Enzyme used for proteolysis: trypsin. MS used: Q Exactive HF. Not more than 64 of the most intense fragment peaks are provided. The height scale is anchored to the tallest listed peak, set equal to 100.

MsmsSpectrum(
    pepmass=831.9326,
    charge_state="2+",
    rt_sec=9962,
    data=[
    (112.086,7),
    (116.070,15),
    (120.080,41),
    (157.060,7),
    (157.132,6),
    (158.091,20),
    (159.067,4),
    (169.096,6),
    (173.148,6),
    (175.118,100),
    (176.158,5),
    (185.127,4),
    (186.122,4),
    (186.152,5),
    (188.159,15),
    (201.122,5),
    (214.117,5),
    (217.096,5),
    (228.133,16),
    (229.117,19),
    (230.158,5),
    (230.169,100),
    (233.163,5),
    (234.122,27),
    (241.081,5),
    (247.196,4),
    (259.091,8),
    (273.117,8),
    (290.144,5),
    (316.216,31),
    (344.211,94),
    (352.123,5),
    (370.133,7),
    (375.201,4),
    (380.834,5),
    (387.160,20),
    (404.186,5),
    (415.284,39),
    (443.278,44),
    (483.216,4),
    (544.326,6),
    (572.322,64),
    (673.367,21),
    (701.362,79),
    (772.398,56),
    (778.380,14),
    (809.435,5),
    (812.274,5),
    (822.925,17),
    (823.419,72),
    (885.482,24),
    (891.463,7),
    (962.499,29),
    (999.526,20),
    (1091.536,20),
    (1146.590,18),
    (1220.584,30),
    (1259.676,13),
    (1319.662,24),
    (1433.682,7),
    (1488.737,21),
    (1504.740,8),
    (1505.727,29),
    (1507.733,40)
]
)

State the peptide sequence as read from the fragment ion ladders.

The precursor has m/z 831.9326 and charge 2+, which gives a neutral mass of 1661.851 Da.

y-ion ladder, read starting at the C-terminus, from H2O plus a proton (19.018):
y1 175.118: +156.100 = R
y2 290.144: +115.026 = D
y3 404.186: +114.042 = N
y(n) 778.380: +374.194 = a stretch of undetermined residues
y(n) 891.463: +113.083 = L/I
y(n) 962.499: +71.036 = A
y(n) 1091.536: +129.037 = E
y(n) 1220.584: +129.048 = E
y(n) 1319.662: +99.078 = V
Between the last y ion and the whole peptide (MH+): 343.20 = N with the terminal +229.16

The b-ion series, read from the N-terminus, with a start of 1.007 (one proton):
b1 344.211: +343.204 = N with the terminal +229.16
b2 443.278: +99.067 = V
b3 572.322: +129.044 = E
b4 701.362: +129.040 = E
b5 772.398: +71.036 = A
b6 885.482: +113.084 = L/I
b7 999.526: +114.044 = N
b8 1146.590: +147.064 = F
b9 1259.676: +113.086 = L/I
b11 1488.737: +229.061 = a gap (could be D + N, in either order)
Remaining mass between the last b ion and MH+ - H2O: 156.11 = R

Peptide match [+229.1629]-NVEEAINFINDR; calc. mass 1661.858 Da. The mass differences alone cannot distinguish L from I.

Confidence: firm, 99%
Assigned peaks: {"R-NH3 immonium": 112.086, "F immonium": 120.080, "int. AI-CO": 157.132, "y1-NH3+": 158.091, "y1+": 175.118, "int. AI": 185.127, "int. VE-CO": 201.122, "int. IN": 228.133, "int. VE": 229.117, "tag ion": 230.169, "int. EE-H2O": 241.081, "int. EE": 259.091, "y2-NH3+": 273.117, "y2+": 290.144, "a1+": 316.216, "b1+": 344.211, "int. INF": 375.201, "y3-NH3+": 387.160, "y3+": 404.186, "a2+": 415.284, "b2+": 443.278, "a3+": 544.326, "b3+": 572.322, "a4+": 673.367, "b4+": 701.362, "b5+": 772.398, "y6+": 778.380, "precursor-H2O++": 822.925, "precursor-NH3++": 823.419, "b6+": 885.482, "y7+": 891.463, "y8+": 962.499, "b7+": 999.526, "y9+": 1091.536, "b8+": 1146.590, "y10+": 1220.584, "b9+": 1259.676, "y11+": 1319.662, "b11+": 1488.737}